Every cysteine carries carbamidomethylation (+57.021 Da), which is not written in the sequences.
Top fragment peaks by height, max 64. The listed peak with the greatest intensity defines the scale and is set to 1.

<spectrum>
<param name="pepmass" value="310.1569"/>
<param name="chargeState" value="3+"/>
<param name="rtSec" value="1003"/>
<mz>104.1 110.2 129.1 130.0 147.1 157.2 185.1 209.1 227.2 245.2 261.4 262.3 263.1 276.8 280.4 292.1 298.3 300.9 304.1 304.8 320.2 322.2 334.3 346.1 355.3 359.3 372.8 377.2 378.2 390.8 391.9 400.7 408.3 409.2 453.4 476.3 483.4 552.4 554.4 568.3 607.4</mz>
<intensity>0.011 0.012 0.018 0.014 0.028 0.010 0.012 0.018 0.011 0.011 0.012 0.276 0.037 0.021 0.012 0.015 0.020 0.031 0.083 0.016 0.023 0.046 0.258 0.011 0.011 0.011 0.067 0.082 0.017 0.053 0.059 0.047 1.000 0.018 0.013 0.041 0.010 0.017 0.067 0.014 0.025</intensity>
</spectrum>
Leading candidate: LAHMVDDK (prob. 0.99)
Precursor error: +0.5 ppm
Matched intensity: 78%
Cleavages seen: 7 of 7
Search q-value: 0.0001
Protein: DNA-directed RNA polymerase subunit beta (rpoB, P37870)
Species: Bacillus subtilis
Measured neutral mass: 927.449 Da
Interpreted peaks: 147.1 y(1); 262.3 y(2); 276.8 b(5)++; 304.1 y(5)++ or b(3)-H2O; 322.2 b(3); 334.3 b(6)++; 372.8 y(6)++; 377.2 y(3); 378.2 y(3) isotope; 391.9 b(7)++; 408.3 y(7)++; 476.3 y(4); 607.4 y(5)

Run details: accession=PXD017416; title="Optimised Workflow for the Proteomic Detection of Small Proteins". Organism: Bacillus subtilis subsp. subtilis str. 168. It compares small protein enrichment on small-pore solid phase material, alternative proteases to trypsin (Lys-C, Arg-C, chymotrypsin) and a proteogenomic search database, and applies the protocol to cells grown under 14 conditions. The sample: strain: 168 trp+; material: cells; extract: trypsin digest; method: LTQ Orbitrap Elite, CID. The digest was prepared with trypsin. Fragmented by CID. Fragments were measured at unit resolution, so match them within 0.5 m/z.